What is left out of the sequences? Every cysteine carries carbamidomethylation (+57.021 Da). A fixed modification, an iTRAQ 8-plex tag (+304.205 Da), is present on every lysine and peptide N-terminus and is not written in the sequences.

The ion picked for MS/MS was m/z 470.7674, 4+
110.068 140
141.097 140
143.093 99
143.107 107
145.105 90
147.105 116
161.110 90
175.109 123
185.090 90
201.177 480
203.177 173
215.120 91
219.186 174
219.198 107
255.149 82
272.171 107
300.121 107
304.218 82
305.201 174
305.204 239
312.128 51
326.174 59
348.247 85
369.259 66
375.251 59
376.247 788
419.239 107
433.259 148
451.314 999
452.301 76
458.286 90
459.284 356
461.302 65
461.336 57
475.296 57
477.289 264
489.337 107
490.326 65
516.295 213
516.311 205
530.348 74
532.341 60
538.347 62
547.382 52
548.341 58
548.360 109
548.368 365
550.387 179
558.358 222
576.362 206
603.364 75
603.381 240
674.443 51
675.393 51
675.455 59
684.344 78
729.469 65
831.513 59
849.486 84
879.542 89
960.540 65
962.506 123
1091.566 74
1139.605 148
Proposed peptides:
- ALNVEEAPSDVK: 99%
Modified residues: only the fixed ones; Elemental formula: C68[13C]14H138N20[15N]2O27; Calculated monoisotopic mass: 1879.0512 Da; Mass error: -5.7 ppm; Cleavages seen: 7 of 11; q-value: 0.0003; Source protein: Glutaredoxin-dependent peroxiredoxin (Ahy_B04g069410, A0A444ZCL3); Residues: 209-220; Organism: Arachis hypogaea; Precursor neutral mass: 1879.040 Da
Matched peaks:
int PSD 300.121
b1+ 376.247
y1+ 451.314
a2+ 461.336
b2+ 489.337
y7-H2O++ 516.295
y2+ 550.387
b3+ 603.381
y5+ 849.486
b6+ 960.540

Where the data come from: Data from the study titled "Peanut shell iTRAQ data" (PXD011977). The sample derives from Arachis hypogaea. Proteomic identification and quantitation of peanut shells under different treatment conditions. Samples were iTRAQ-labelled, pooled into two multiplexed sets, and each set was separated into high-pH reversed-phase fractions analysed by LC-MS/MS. The sample: run type: fraction series; material: shell; extract: high-pH reversed-phase peptide fraction; itraq channels: mixed treatment conditions. The proteins had been digested by trypsin. Spectrometer: TripleTOF 5600.